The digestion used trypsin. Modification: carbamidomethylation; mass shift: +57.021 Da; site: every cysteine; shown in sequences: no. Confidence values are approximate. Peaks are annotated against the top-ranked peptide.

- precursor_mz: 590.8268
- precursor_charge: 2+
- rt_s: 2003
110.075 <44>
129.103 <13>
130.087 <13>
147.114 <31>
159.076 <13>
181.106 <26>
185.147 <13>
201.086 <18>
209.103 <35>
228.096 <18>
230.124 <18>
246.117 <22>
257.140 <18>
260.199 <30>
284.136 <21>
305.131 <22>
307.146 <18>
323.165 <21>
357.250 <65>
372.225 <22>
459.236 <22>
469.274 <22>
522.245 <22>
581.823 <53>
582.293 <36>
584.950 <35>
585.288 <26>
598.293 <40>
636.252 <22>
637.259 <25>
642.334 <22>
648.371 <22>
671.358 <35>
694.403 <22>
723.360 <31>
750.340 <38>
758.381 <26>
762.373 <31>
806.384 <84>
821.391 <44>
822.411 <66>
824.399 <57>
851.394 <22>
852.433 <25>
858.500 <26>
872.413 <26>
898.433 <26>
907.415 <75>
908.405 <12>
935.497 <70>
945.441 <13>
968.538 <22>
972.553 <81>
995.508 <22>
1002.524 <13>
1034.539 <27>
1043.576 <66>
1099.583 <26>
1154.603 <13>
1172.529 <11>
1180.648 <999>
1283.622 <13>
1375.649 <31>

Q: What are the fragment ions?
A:
147.114 → y1 +K
260.199 → y2 +L
357.250 → y3 +P
858.500 → y7
972.553 → y8 +N
1043.576 → y9 +A
209.103 → b2 +HA
723.360 → b6
824.399 → b7 +T
1034.539 → b9 +PL
129.103 → y1-H2O
130.087 → y1-NH3
305.131 → b3-H2O
806.384 → b7-H2O
181.106 → a2
581.823 → precursor-H2O++
1180.648 → precursor

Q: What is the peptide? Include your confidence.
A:
- HANWTLTPLK	99%

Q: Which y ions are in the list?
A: y1, y2, y3, y7, y8 and y9.

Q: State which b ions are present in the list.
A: b2, b6, b7 and b9.

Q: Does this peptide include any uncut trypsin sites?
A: Zero.